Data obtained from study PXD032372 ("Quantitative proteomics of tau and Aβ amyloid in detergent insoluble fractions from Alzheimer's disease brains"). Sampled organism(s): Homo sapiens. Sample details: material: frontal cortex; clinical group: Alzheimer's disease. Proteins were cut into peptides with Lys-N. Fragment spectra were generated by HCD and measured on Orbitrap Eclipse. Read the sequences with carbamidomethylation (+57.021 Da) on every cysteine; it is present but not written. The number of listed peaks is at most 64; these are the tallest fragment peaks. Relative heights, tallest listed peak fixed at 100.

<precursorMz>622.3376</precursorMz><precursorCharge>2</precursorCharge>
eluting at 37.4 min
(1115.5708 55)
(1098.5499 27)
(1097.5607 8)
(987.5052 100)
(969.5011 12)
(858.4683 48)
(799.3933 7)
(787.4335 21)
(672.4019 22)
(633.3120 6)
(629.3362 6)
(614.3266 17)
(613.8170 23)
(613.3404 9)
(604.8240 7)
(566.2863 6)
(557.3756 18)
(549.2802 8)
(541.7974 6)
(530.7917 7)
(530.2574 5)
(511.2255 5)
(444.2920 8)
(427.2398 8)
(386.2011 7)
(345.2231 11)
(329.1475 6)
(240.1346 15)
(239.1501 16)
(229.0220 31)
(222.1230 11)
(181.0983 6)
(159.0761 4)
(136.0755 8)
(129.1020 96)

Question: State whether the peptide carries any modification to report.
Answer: No, nothing to report.

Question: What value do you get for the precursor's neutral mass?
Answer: The m/z less the proton mass (1.00728), all multiplied by 2, is 1242.661 Da.

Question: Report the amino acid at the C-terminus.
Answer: Alanine [A].

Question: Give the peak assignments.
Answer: 239.1501 b2-H2O, 240.1346 b2-NH3, 329.1475 QEA internal, 345.2231 y3, 386.2011 b3, 444.2920 y4, 549.2802 y10-H2O^2, 557.3756 y5, 613.3404 parent-H2O^2, 613.8170 parent-NH3^2, 672.4019 y6, 787.4335 y7, 858.4683 y8, 969.5011 y9-H2O, 987.5052 y9, 1097.5607 y10-H2O, 1098.5499 y10-NH3, 1115.5708 y10

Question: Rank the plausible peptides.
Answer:
* KQEADDIVRVA | very strong, 99%

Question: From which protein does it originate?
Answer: Laminin subunit gamma-1 (LAMC1, P11047), residues 1191 to 1201.

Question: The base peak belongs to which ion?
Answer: The identity of the m/z 987.5052 peak is y9: the last 9 residues (EADDIVRVA), charge 1+.

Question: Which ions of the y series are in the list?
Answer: y3, y4, y5, y6, y7, y8, y9 and y10.

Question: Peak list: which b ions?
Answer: b3.